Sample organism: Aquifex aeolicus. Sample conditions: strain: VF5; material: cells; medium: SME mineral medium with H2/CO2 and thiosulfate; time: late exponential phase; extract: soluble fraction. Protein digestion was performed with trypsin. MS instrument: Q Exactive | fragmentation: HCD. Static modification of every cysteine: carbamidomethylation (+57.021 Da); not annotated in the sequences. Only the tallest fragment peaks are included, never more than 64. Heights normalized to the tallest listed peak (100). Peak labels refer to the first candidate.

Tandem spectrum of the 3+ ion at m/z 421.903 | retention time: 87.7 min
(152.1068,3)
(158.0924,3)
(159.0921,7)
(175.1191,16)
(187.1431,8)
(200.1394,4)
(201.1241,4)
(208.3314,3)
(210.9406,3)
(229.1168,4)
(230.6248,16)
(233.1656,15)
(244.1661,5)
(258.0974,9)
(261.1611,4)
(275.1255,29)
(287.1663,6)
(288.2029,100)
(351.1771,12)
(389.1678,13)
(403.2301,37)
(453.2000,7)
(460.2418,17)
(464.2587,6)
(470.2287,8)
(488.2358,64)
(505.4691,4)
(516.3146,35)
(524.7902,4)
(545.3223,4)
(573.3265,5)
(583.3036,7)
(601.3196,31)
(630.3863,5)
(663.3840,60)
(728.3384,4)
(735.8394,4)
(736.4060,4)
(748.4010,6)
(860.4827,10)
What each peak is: y1 +R = 175.1191 | y2 +L = 288.2029 | y3 +D = 403.2301 | y4 +I = 516.3146 | y5 +F = 663.3840 | b2 +HH = 275.1255 | b4 +GG = 389.1678 | b5 +V = 488.2358 | b6 +I = 601.3196 | y1-17 = 158.0924 | b5-18 = 470.2287 | a5 = 460.2418 | a6 = 573.3265 | internal ID-28 = 201.1241 | internal ID = 229.1168 | internal IF-28 = 233.1656 | internal IF = 261.1611 | internal HGGV = 351.1771
Peptide: HHGGVIFIDLR, probability 0.99
PTMs: none | Monoisotopic mass: 1262.6884 Da | Protein match: Aspartate--tRNA(Asp/Asn) ligase (aspS, O67589) | Protein positions: 37-47 | Species: Aquifex aeolicus | Precursor neutral mass: 1262.687 Da | Residues the ladder does not order: none